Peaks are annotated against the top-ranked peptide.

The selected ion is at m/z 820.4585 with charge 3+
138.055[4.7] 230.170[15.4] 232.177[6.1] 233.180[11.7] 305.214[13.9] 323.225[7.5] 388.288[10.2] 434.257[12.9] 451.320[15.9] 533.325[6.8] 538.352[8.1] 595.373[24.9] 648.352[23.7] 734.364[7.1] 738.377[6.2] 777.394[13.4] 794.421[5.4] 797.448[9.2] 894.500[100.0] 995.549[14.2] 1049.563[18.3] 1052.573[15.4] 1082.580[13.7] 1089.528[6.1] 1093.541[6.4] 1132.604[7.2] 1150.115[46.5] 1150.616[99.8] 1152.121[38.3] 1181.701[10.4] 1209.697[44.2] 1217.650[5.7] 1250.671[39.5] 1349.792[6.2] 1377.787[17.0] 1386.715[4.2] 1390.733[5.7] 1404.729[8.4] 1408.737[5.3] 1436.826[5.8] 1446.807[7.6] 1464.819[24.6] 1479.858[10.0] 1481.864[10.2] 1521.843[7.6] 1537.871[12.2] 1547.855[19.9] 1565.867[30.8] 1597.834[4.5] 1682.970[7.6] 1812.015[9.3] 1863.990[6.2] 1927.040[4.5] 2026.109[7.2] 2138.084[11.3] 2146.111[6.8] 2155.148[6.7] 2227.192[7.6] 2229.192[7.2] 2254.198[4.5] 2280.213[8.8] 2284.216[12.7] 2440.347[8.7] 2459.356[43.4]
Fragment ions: 451.320 is y1 +K(tmtpro); 538.352 is y2 +S; 595.373 is y3 +G; 797.448 is y4 +W(ox); 894.500 is y5 +P; 995.549 is y6 +T; 1082.580 is y7 +S; 1250.671 is y9 +PA; 1682.970 is y10 +K(tmtpro); 1812.015 is y11 +E; 1927.040 is y12 +D; 2026.109 is y13 +V; 434.257 is b1 +(tmtpro)-E; 533.325 is b2 +V; 648.352 is b3 +D; 777.394 is b4 +E; 1209.697 is b5 +K(tmtpro); 1377.787 is b7 +PA; 1464.819 is b8 +S; 1565.867 is b9 +T; 1446.807 is b8-H2O; 1547.855 is b9-H2O; 1181.701 is a5; 1349.792 is a7; 1436.826 is a8; 1537.871 is a9; 2459.356 is precursor; 305.214 is tag ion
Candidate: (tmtpro)-EVDEK(tmtpro)PASTPW(ox)GSK(tmtpro)
Confidence in the match: probable, 90%
Could also be: nothing close
PTMs: a TMTpro tag on the N-terminus, a TMTpro tag on K5, oxidation on W11 and a TMTpro tag on K14
Calculated monoisotopic mass: 2458.3525 Da
Error: +0.5 ppm
Intensity explained: 55%
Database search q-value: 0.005

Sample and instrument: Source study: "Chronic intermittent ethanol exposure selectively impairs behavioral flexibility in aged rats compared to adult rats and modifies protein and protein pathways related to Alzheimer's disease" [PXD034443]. This one is from Rattus norvegicus. Recorded for this sample: material: hippocampus; time: aged (70 weeks old at start); tmt mix: ethanol gavage and water gavage rats; fraction: 1. The protease used was trypsin. Instrument used: Q Exactive HF.